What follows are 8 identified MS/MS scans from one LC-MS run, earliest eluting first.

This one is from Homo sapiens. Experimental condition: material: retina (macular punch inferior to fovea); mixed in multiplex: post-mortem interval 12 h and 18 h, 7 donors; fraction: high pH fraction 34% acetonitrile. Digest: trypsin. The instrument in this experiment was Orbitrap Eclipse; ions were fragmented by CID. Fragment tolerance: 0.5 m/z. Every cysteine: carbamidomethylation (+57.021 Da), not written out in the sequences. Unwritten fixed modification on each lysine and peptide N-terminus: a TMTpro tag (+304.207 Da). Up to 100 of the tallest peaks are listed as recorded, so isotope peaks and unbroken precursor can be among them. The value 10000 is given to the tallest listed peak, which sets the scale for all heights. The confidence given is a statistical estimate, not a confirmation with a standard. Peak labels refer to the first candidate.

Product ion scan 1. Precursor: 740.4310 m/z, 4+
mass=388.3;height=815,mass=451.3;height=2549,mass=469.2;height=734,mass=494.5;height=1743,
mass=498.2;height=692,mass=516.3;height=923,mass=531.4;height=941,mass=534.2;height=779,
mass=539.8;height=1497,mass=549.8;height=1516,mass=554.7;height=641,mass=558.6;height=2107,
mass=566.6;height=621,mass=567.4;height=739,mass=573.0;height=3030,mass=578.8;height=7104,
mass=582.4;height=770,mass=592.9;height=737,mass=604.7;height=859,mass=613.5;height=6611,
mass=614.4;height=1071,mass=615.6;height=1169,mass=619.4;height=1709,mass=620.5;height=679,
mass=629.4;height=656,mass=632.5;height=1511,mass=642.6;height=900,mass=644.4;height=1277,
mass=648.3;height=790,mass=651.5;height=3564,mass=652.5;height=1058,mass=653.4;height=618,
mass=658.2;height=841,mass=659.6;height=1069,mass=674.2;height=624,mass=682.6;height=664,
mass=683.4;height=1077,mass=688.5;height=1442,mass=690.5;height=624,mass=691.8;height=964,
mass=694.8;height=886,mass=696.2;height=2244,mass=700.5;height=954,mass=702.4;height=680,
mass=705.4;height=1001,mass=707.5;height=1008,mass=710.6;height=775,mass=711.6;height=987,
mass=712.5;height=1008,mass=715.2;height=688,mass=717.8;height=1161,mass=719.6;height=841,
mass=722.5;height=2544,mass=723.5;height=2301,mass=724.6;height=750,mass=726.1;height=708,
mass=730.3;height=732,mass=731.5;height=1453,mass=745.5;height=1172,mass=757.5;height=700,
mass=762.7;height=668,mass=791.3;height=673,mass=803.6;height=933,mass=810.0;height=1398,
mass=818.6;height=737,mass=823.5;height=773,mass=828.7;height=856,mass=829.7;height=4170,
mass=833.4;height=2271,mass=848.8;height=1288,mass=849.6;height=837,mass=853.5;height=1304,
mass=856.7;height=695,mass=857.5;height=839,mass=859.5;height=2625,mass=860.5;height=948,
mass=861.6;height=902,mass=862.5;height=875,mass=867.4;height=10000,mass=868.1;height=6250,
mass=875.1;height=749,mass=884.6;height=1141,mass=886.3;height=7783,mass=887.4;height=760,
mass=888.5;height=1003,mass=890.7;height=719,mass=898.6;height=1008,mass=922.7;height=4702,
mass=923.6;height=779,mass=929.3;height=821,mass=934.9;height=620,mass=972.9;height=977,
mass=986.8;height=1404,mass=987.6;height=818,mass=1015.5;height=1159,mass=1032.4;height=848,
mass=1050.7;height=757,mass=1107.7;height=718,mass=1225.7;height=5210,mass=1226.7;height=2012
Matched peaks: 516.3 -> y4, 531.4 -> b2, 613.5 -> y10^2, 632.5 -> b3, 644.4 -> y5, 651.5 -> b8^2, 745.5 -> b4, 757.5 -> y6, 829.7 -> y11^2, 859.5 -> b5, 860.5 -> b5+i, 867.4 -> b9^2, 886.3 -> y7, 887.4 -> y7+i, 922.7 -> y12^2, 972.9 -> b11^2, 986.8 -> y13^2, 1015.5 -> y8, 1050.7 -> y14^2, 1107.7 -> y15^2, 1225.7 -> y10, 1226.7 -> y10+i
Potential peptides: {"LITINQQWKPIEELQNVQR": "very strong, 99%"}
Species: Homo sapiens

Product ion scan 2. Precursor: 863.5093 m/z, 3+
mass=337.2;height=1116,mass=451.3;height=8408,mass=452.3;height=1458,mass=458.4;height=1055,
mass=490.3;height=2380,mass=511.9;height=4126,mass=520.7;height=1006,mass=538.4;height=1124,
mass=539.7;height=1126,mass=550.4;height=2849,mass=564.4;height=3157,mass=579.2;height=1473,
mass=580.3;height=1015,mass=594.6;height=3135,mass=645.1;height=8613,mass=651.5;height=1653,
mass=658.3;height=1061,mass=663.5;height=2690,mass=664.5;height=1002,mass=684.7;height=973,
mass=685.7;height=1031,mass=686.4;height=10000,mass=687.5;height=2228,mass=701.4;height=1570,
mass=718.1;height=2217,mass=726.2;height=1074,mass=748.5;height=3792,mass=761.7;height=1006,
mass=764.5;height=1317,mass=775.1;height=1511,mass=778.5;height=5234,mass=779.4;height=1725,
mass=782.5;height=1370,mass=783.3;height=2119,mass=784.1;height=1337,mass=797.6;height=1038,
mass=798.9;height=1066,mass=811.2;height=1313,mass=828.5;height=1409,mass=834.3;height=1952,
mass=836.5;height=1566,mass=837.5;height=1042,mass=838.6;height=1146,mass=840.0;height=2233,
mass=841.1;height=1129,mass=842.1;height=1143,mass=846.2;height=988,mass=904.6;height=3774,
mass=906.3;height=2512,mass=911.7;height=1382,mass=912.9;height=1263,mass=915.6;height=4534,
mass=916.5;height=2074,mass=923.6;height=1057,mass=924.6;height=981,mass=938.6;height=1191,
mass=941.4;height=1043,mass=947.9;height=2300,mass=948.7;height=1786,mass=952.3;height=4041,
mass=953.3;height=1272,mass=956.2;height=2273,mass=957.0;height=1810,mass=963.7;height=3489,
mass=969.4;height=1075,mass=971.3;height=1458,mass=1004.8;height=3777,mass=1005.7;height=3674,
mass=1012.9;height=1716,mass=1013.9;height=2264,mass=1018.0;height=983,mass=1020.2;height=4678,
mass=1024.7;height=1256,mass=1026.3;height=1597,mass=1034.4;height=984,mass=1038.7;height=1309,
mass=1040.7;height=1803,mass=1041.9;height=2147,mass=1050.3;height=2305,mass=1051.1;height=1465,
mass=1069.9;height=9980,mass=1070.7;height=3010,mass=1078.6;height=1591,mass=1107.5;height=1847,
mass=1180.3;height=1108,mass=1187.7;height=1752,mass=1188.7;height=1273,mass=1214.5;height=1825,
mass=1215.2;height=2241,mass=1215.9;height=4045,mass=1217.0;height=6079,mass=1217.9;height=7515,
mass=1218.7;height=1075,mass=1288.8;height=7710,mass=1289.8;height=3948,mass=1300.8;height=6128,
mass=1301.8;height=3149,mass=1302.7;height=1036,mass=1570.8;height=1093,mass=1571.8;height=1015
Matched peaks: 451.3 -> y1, 452.3 -> y1+i, 458.4 -> y5^2, 490.3 -> b2, 550.4 -> y2, 594.6 -> b9^2, 645.1 -> y8^2, 663.5 -> y3, 664.5 -> y3+i, 686.4 -> b4, 687.5 -> b4+i, 701.4 -> y9^2, 775.1 -> y10^2, 778.5 -> y4, 779.4 -> y4+i, 828.5 -> b13-H2O^2, 836.5 -> b6-H2O, 906.3 -> b14^2, 915.6 -> y5, 916.5 -> y5+i, 923.6 -> b7-H2O, 952.3 -> y14^2, 963.7 -> b15^2, 1020.2 -> b16^2, 1040.7 -> b8, 1050.3 -> y16^2, 1069.9 -> b17^2, 1078.6 -> y6, 1187.7 -> b9, 1188.7 -> b9+i, 1288.8 -> y8, 1289.8 -> y8+i, 1300.8 -> b10, 1301.8 -> b10+i
Potential peptides: {"ANPVPASVFLPLYHDLVK": "very strong, 99%"}
Species: Homo sapiens

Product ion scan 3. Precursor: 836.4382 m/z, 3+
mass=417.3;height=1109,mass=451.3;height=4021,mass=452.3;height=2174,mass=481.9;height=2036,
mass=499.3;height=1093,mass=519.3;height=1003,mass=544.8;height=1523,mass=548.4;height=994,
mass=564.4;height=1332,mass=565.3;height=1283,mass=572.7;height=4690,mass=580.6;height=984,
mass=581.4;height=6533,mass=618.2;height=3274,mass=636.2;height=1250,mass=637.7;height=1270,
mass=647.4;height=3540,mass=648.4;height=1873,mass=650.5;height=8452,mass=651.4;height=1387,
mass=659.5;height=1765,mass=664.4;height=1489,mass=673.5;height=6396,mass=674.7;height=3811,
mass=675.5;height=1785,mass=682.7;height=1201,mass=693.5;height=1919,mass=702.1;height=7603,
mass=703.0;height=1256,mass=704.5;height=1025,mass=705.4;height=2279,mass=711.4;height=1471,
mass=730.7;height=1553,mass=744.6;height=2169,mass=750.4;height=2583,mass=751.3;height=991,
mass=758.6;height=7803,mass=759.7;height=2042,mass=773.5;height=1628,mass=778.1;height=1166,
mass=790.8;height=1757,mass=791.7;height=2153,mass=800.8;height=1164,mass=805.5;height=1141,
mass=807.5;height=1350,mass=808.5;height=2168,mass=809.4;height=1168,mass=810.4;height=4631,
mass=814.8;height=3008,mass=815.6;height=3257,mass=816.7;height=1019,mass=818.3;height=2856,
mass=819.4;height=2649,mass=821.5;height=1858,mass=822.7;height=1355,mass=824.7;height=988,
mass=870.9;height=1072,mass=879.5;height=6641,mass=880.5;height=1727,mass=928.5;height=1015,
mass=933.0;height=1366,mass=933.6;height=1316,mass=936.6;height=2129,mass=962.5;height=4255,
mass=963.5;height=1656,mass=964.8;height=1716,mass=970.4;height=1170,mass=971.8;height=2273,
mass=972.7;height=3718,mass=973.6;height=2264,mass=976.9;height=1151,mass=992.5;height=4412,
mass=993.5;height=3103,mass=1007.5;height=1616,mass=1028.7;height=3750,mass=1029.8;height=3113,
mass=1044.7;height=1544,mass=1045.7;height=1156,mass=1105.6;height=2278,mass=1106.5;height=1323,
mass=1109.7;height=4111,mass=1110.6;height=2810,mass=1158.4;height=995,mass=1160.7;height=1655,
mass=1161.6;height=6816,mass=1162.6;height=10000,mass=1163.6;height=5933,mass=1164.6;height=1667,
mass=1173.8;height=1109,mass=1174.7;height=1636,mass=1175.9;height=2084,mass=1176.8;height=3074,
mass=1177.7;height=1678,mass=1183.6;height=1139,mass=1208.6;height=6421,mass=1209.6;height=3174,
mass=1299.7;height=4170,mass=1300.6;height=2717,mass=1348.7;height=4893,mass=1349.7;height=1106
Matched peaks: 519.3 -> b2, 565.3 -> y5, 636.2 -> y6, 647.4 -> b3, 648.4 -> b3+i, 650.5 -> y12^2, 673.5 -> b8^2, 702.1 -> b9^2, 750.4 -> y7, 751.3 -> y7+i, 758.6 -> b10^2, 773.5 -> y14^2, 814.8 -> b11^2, 879.5 -> y8 or b12^2, 936.6 -> b13^2, 962.5 -> b5, 963.5 -> b5+i, 992.5 -> y9, 993.5 -> y9+i, 1028.7 -> b15^2, 1044.7 -> y18^2, 1105.6 -> y10, 1106.5 -> y10+i, 1162.6 -> y11, 1163.6 -> y11+i, 1208.6 -> b7, 1209.6 -> b7+i, 1299.7 -> y12, 1300.6 -> y12+i
Potential peptides: {"DVQWEFVHGLLENAIYGGR": "very strong, 99%"}
Species: Homo sapiens

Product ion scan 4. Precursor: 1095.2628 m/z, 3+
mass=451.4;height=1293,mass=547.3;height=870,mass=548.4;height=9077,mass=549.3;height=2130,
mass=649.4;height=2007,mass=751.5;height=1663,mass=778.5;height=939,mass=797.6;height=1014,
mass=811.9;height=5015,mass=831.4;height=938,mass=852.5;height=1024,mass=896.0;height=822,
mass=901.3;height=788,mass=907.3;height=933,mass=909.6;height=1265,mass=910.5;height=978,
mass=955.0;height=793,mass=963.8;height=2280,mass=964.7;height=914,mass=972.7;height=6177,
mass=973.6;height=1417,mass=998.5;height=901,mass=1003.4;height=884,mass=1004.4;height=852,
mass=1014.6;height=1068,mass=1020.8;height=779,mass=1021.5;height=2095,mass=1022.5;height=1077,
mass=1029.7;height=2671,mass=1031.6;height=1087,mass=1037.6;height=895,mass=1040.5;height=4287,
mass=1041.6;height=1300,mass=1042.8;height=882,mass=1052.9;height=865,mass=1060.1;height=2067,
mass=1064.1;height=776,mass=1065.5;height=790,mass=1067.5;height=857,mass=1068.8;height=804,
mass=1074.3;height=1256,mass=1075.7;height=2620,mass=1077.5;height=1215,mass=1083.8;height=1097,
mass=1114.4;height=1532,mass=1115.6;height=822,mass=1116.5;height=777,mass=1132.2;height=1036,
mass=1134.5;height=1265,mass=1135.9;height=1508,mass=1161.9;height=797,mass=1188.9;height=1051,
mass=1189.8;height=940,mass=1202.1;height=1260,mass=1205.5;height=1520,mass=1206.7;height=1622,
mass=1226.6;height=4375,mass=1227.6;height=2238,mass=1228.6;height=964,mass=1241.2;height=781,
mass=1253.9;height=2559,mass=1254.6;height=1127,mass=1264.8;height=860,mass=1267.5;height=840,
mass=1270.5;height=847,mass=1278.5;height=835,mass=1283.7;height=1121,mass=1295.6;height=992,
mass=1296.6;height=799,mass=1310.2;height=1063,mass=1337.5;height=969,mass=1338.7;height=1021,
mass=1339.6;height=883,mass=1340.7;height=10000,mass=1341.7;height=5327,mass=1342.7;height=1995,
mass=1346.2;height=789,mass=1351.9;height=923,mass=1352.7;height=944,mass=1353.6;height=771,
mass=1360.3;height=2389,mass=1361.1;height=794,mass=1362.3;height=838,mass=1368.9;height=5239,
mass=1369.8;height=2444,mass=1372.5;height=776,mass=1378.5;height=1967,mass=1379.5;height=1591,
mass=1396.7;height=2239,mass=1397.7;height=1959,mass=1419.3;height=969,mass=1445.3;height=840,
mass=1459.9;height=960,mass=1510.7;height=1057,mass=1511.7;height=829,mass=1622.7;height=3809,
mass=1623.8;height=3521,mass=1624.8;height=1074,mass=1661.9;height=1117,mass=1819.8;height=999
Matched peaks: 451.4 -> y1, 548.4 -> y2, 549.3 -> y2+i, 649.4 -> y3, 751.5 -> b4, 778.5 -> y4, 811.9 -> b12^2, 831.4 -> y12^2, 852.5 -> b5, 909.6 -> b6, 972.7 -> y15^2, 1021.5 -> y6, 1029.7 -> y16^2, 1040.5 -> b7 or b16^2, 1075.7 -> b17^2, 1132.2 -> b18^2, 1134.5 -> y7, 1205.5 -> y8, 1226.6 -> b8, 1227.6 -> b8+i, 1253.9 -> b20^2, 1340.7 -> b9, 1341.7 -> b9+i, 1368.9 -> b22^2, 1622.7 -> b12, 1623.8 -> b12+i, 1661.9 -> y12
Potential peptides: {"AYVITGMWNPNAPVFLALNEETPK": "very strong, 99%"}
Species: Homo sapiens

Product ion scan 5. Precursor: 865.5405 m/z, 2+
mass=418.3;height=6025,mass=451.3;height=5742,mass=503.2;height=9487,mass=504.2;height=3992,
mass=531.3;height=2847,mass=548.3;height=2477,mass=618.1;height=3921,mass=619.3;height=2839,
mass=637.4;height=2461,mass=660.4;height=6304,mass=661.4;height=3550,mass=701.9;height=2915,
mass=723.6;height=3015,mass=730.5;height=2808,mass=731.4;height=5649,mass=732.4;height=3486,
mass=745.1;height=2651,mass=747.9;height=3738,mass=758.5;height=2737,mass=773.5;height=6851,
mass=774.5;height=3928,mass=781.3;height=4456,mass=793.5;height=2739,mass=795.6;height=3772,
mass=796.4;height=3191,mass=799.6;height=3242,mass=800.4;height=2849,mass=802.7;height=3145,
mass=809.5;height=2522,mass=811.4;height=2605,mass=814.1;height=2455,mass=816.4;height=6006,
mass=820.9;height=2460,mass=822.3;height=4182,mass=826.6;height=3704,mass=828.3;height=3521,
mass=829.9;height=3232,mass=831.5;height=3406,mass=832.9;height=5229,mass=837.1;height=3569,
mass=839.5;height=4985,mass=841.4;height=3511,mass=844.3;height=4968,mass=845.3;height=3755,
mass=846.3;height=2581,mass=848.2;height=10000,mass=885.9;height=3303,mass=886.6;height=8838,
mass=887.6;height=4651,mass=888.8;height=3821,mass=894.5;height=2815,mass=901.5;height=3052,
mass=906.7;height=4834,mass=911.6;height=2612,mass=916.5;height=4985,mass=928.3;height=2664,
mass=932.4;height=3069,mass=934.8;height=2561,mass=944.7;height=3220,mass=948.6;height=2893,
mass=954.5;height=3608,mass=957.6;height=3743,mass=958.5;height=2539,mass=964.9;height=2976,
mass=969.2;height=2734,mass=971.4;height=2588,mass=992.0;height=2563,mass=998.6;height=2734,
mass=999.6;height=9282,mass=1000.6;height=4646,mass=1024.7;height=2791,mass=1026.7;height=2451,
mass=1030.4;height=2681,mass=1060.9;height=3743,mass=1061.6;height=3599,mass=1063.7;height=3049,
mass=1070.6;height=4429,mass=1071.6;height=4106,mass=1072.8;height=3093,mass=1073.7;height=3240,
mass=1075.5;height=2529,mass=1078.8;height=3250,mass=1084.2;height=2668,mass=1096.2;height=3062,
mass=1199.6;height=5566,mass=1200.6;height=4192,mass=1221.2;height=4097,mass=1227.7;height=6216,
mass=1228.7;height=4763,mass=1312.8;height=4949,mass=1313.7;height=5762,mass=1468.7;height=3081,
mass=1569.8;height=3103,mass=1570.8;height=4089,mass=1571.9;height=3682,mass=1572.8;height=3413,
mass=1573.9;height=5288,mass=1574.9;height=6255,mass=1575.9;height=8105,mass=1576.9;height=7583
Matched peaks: 418.3 -> b1, 503.2 -> y4, 504.2 -> y4+i, 531.3 -> b2, 618.1 -> y5, 660.4 -> b3, 661.4 -> b3+i, 731.4 -> y6, 732.4 -> y6+i, 773.5 -> b4, 774.5 -> b4+i, 844.3 -> y7, 886.6 -> b5, 887.6 -> b5+i, 957.6 -> y8, 958.5 -> y8+i, 999.6 -> b6, 1000.6 -> b6+i, 1070.6 -> y9, 1199.6 -> y10, 1200.6 -> y10+i, 1227.7 -> b8, 1228.7 -> b8+i, 1312.8 -> y11
Potential peptides: {"LLELILLDQTVR": "very strong, 99%"}
Species: Homo sapiens

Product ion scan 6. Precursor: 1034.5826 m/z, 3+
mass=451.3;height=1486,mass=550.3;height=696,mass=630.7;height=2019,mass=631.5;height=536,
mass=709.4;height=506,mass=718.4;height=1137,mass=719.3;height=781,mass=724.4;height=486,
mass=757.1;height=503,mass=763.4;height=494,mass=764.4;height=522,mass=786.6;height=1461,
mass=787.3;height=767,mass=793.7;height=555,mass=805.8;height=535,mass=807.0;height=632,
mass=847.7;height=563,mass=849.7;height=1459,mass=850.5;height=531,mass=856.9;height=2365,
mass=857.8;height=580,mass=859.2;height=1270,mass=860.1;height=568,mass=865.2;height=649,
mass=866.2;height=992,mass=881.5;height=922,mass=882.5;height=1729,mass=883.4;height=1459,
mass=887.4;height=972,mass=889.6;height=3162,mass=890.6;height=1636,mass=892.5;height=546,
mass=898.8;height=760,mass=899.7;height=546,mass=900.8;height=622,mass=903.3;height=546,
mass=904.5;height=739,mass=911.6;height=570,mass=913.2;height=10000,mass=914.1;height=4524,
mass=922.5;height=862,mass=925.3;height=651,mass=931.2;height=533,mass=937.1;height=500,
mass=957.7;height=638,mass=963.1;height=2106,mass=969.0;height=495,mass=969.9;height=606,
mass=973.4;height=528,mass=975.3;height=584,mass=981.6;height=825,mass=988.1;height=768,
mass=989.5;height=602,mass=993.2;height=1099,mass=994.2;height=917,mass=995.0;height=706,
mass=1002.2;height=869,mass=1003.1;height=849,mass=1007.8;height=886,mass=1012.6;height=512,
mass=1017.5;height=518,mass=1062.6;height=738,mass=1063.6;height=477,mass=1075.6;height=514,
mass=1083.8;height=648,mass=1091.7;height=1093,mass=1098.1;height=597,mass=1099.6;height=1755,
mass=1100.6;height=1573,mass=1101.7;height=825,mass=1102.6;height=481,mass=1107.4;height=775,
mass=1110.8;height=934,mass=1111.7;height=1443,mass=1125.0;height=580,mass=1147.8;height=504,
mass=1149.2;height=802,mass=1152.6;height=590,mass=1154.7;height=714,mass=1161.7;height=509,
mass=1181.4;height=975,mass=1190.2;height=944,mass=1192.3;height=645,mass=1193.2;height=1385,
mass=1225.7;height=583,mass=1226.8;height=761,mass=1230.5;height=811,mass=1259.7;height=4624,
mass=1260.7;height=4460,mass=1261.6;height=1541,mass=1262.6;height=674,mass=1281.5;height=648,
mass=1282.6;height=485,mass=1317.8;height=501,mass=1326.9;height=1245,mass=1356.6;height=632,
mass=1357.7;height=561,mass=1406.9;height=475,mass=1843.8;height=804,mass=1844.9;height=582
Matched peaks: 451.3 -> y1, 630.7 -> y8^2, 763.4 -> b4, 786.6 -> b11^2, 889.6 -> y5, 890.6 -> y5+i, 892.5 -> b5, 913.2 -> b14-H2O^2, 922.5 -> b14^2, 993.2 -> b15-H2O^2, 1002.2 -> b15^2, 1062.6 -> b7, 1063.6 -> b7+i, 1099.6 -> y7, 1225.7 -> b8, 1259.7 -> y8, 1260.7 -> y8+i, 1356.6 -> b9, 1357.7 -> b9+i
Potential peptides: {"FIVVEGLYMNTGTICPLPELVK": "very strong, 99%"}
Species: Homo sapiens

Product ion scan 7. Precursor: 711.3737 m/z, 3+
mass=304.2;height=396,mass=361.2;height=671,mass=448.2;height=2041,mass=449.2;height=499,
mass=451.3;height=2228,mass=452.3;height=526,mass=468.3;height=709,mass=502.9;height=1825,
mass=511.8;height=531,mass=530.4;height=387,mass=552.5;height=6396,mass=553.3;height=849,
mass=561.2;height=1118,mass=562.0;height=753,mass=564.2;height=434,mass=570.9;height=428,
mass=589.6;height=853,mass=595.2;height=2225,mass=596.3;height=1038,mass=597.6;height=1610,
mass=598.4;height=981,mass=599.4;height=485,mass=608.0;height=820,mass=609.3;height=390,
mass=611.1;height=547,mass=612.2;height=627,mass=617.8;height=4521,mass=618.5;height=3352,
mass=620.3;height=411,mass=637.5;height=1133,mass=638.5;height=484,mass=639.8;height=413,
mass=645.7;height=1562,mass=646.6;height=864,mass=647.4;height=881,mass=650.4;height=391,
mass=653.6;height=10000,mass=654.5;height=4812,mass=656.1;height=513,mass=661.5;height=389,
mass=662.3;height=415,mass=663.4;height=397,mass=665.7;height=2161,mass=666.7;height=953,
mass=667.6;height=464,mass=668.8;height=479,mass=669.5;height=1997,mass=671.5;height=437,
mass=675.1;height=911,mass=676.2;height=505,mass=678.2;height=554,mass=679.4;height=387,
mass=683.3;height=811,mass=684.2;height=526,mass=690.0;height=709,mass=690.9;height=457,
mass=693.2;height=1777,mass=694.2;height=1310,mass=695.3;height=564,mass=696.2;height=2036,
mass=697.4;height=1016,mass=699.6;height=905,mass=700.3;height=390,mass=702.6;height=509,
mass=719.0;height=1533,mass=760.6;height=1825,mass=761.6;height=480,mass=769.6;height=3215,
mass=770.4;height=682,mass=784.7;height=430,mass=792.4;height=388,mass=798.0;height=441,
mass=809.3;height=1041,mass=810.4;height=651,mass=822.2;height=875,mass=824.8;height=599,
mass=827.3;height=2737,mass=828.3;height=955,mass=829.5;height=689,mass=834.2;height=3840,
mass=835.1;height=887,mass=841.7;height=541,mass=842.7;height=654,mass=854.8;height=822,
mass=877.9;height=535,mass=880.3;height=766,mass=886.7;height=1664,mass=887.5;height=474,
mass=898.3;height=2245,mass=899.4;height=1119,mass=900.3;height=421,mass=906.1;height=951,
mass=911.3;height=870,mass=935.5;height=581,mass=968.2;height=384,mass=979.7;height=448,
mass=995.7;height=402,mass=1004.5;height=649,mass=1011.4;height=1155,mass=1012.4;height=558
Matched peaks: 304.2 -> y2, 361.2 -> y3, 448.2 -> y4, 449.2 -> y4+i, 552.5 -> b8-H2O^2, 561.2 -> b8^2, 595.2 -> y5, 596.3 -> y5+i, 617.8 -> b9^2, 653.6 -> b10^2, 678.2 -> y6-H2O, 696.2 -> y6, 697.4 -> y6+i, 719.0 -> b11^2, 769.6 -> b12^2, 809.3 -> y7-H2O, 810.4 -> y7-H2O+i, 827.3 -> y7, 828.3 -> y7+i, 834.2 -> b13-H2O^2, 886.7 -> b14^2, 898.3 -> y8, 899.4 -> y8+i, 906.1 -> b15-H2O^2, 935.5 -> b6, 1004.5 -> b7-H2O, 1011.4 -> y9, 1012.4 -> y9+i
Potential peptides: {"FAADIISVLAMTM[Oxidation]SGER": "very strong, 99%"}
Species: Homo sapiens

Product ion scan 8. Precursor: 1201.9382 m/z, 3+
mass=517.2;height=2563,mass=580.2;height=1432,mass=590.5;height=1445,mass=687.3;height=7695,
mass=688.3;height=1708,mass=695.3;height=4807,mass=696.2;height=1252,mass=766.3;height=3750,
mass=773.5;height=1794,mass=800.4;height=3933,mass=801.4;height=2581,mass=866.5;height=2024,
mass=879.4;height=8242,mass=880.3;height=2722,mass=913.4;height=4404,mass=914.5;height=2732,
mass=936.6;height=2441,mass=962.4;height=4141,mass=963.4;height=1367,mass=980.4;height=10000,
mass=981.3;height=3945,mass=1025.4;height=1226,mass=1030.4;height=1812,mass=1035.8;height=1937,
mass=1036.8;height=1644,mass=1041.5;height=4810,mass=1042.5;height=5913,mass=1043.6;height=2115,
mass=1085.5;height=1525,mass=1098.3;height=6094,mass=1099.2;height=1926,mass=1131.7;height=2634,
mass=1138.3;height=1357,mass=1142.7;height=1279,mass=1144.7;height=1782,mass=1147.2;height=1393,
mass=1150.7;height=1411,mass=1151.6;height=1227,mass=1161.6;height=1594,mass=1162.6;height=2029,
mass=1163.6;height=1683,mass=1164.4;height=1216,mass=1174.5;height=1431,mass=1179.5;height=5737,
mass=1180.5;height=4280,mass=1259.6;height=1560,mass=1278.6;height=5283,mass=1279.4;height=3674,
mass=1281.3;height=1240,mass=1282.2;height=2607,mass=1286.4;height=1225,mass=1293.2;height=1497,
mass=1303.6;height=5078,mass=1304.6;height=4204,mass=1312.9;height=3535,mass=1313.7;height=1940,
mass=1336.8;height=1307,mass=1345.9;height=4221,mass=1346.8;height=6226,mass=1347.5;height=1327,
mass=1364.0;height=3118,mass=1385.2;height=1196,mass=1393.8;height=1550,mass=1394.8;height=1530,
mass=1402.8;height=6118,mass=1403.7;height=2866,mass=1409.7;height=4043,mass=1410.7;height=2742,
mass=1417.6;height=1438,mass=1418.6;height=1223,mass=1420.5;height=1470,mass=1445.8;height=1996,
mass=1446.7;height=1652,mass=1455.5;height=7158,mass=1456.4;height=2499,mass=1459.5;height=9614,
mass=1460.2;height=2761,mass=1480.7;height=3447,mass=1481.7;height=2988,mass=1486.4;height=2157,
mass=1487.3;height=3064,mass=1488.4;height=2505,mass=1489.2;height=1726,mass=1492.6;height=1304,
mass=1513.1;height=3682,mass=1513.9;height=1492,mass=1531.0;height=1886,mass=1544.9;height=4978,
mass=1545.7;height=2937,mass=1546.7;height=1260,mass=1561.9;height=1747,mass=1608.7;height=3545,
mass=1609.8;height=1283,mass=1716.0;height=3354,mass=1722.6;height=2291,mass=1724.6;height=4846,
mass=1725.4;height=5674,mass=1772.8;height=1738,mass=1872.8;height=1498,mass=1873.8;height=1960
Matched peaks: 517.2 -> y4, 580.2 -> b2, 590.5 -> y10^2, 687.3 -> y6, 688.3 -> y6+i, 695.3 -> b3, 696.2 -> b3+i, 766.3 -> b4, 800.4 -> y7, 801.4 -> y7+i, 879.4 -> b5, 880.3 -> b5+i, 913.4 -> y8, 914.5 -> y8+i, 962.4 -> b6-H2O, 963.4 -> b6-H2O+i, 980.4 -> b6, 981.3 -> b6+i, 1025.4 -> y9-NH3, 1042.5 -> y9, 1043.6 -> y9+i, 1098.3 -> b16^2, 1179.5 -> y10, 1180.5 -> y10+i, 1278.6 -> y11, 1279.4 -> y11+i, 1303.6 -> b9, 1304.6 -> b9+i, 1312.9 -> y22^2, 1345.9 -> b20^2, 1393.8 -> b21-H2O^2, 1402.8 -> b21^2, 1409.7 -> y12, 1410.7 -> y12+i, 1417.6 -> b10, 1418.6 -> b10+i, 1455.5 -> y25^2, 1459.5 -> b22^2, 1480.7 -> y13, 1481.7 -> y13+i, 1513.1 -> y26^2, 1608.7 -> y14, 1609.8 -> y14+i, 1872.8 -> y16, 1873.8 -> y16+i
Potential peptides: {"CDDAITPLLNQWTYQAMVHELLGINNNR": "very strong, 99%"}
Species: Homo sapiens